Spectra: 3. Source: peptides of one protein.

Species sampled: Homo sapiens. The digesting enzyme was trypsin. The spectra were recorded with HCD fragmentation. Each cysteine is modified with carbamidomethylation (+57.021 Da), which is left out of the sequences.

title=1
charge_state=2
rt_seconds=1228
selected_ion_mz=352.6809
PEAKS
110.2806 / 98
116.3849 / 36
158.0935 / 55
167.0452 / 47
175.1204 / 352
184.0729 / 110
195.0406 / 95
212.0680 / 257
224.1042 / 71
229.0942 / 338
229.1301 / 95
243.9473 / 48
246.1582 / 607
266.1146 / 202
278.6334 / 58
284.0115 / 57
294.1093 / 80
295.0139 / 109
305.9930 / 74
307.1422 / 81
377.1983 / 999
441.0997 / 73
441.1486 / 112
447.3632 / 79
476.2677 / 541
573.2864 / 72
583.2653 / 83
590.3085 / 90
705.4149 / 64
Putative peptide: NNVMAR
Assignment confidence: 99%
Explained peaks:
mz,ion
158.0935,y1-NH3
175.1204,y1
212.0680,b2-NH3
229.0942,b2
229.1301,y2-NH3
246.1582,y2
377.1983,y3
476.2677,y4
573.2864,y5-NH3
590.3085,y5

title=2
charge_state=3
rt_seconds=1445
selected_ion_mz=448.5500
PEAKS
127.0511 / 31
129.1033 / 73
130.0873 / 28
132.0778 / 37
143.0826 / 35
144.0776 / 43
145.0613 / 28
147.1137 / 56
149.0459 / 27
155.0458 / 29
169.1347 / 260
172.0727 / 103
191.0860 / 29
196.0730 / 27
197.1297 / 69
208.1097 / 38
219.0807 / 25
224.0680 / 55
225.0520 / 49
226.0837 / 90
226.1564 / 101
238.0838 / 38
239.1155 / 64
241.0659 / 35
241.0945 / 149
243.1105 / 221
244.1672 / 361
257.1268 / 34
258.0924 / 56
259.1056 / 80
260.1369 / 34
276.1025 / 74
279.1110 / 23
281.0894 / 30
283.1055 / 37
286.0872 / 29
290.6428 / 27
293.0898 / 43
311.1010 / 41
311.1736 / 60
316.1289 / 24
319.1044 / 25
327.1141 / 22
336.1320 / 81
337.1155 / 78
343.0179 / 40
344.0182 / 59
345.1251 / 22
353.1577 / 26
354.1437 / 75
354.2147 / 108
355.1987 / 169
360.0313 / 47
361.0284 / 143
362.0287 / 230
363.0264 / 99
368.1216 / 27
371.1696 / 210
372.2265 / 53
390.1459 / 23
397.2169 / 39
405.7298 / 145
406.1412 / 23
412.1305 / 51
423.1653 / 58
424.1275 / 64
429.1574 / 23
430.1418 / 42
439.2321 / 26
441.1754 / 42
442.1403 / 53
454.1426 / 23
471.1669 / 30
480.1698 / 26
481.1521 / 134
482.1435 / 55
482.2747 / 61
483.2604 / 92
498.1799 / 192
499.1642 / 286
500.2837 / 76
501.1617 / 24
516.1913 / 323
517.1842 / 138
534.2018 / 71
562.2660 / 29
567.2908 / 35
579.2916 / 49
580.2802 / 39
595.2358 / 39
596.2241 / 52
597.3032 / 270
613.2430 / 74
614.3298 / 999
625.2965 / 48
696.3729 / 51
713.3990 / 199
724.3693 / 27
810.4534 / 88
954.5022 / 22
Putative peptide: NGSMGSPVNQQPK
Assignment confidence: 90%
Explained peaks:
mz,ion
127.0511,int GS-H2O
129.1033,y1-H2O
130.0873,y1-NH3
144.0776,a2
145.0613,int GS
147.1137,y1
155.0458,b2-NH3
169.1347,int PV-CO
172.0727,b2
191.0860,int SM-CO
197.1297,int PV
219.0807,int SM
226.1564,y2-H2O
241.0945,b3-H2O
243.1105,int NQ
244.1672,y2
257.1268,int QQ
258.0924,int GSM-H2O
259.1056,b3
276.1025,int GSM
311.1736,int PVN
354.2147,y3-H2O
355.1987,y3-NH3
371.1696,int NQQ
372.2265,y3
390.1459,b4
397.2169,y7-NH3++
405.7298,y7++
429.1574,b5-H2O
430.1418,b5-NH3
439.2321,int PVNQ
482.2747,y4-H2O
483.2604,y4-NH3
500.2837,y4
516.1913,b6-H2O
534.2018,b6
567.2908,int PVNQQ
597.3032,y5-NH3
613.2430,b7-H2O
614.3298,y5
696.3729,y6-NH3
713.3990,y6
810.4534,y7
954.5022,y9

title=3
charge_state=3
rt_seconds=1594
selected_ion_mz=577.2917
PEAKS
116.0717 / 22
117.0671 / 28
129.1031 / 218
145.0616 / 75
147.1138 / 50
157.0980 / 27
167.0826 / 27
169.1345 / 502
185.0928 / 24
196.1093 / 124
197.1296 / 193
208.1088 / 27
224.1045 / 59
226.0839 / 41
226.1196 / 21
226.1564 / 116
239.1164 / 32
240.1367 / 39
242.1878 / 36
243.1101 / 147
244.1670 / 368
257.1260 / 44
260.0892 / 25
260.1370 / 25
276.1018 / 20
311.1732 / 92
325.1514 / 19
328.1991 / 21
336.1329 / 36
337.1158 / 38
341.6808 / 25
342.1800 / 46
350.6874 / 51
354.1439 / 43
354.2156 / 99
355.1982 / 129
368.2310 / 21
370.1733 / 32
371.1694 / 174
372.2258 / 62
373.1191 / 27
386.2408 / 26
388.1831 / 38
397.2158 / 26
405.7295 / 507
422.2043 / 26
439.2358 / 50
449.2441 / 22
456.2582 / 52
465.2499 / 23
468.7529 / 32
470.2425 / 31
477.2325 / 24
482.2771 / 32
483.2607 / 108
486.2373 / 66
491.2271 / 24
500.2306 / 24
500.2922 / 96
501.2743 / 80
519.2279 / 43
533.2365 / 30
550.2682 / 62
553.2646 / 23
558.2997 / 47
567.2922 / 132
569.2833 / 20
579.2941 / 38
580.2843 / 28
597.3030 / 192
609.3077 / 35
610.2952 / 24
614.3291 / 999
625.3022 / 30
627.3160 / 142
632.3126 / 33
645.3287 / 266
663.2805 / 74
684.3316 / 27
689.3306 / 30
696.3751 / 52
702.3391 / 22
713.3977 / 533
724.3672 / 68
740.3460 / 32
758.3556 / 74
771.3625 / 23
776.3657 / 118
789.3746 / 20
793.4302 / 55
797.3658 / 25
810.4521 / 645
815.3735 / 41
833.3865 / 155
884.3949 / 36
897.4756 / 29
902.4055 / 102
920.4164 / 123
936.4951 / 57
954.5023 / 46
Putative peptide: GSLKN[Deamidated]GSMGSPVNQQPK
Assignment confidence: 99%
Explained peaks:
mz,ion
117.0671,a2
129.1031,y1-H2O
145.0616,b2
147.1138,y1
157.0980,int SP-CO
167.0826,int SP-H2O
169.1345,int PV-CO
185.0928,int SP
197.1296,int PV
226.1196,int QP
226.1564,y2-H2O
240.1367,b3-H2O
242.1878,int LK
243.1101,int NQ
244.1670,y2
257.1260,int QQ
260.0892,int N[Deamidated]GS
276.1018,int GSM
311.1732,int PVN
342.1800,int VNQ
354.2156,y3-H2O
355.1982,y3-NH3
368.2310,b4-H2O
371.1694,int NQQ
372.2258,y3
386.2408,b4
388.1831,int KN[Deamidated]GS
397.2158,y7-NH3++
405.7295,y7++
439.2358,int PVNQ
449.2441,y8++
468.7529,y9-H2O++
482.2771,y4-H2O
483.2607,b5-H2O
500.2306,b11-H2O++
501.2743,b5
567.2922,int PVNQQ
597.3030,y5-NH3
614.3291,y5
627.3160,b7-H2O
645.3287,b7
696.3751,y6-NH3
713.3977,y6
758.3556,b8-H2O
776.3657,b8
793.4302,y7-NH3
810.4521,y7
815.3735,b9-H2O
833.3865,b9
897.4756,y8
902.4055,b10-H2O
920.4164,b10
936.4951,y9-H2O
954.5023,y9

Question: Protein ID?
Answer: Protein FAM219A (FAM219A, Q8IW50).

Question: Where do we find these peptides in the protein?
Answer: GSLKNGSMGSPVNQQPK (63-79), NGSMGSPVNQQPK (67-79), NNVMAR (81-86).

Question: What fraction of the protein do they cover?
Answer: The peptides cover 23 of the 185 residues, i.e. 12%.